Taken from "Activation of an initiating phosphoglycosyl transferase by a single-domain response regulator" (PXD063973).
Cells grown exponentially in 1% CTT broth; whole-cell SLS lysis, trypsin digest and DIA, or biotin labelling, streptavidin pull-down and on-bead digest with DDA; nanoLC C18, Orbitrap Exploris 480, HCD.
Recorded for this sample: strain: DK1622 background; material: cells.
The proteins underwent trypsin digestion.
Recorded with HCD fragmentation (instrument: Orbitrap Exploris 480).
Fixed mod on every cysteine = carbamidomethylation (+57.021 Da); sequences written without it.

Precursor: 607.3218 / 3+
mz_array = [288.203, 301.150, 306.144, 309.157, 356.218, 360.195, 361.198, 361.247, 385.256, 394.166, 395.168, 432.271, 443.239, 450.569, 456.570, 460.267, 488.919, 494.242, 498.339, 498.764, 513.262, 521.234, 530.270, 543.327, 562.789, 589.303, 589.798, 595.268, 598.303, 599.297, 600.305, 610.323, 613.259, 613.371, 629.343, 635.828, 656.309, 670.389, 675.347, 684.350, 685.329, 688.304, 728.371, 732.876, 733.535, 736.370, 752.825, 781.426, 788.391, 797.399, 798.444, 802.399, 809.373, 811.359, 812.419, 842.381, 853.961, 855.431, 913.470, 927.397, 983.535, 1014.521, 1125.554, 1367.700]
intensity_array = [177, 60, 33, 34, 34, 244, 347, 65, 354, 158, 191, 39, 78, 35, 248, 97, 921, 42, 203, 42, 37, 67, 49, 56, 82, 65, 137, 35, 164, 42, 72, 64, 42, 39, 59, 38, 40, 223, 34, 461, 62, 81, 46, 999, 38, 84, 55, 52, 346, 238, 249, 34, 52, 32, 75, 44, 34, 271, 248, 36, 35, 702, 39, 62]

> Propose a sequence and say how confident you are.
{"LIEPPASEKPEVSPGNR": "almost certain"}

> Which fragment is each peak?
y4 = 443.239 | y5 = 530.270 | y6 = 629.343 | y8 = 855.431 | y9 = 983.535 | y11++ = 600.305 | y12++ = 635.828 | y13 = 1367.700 | y13++ = 684.350 | y14++ = 732.876 | y14+++ = 488.919 | y15++ = 797.399 | b3 = 356.218 | y13-H2O++ = 675.347 | y15-H2O++ = 788.391 | internal PPASEK = 610.323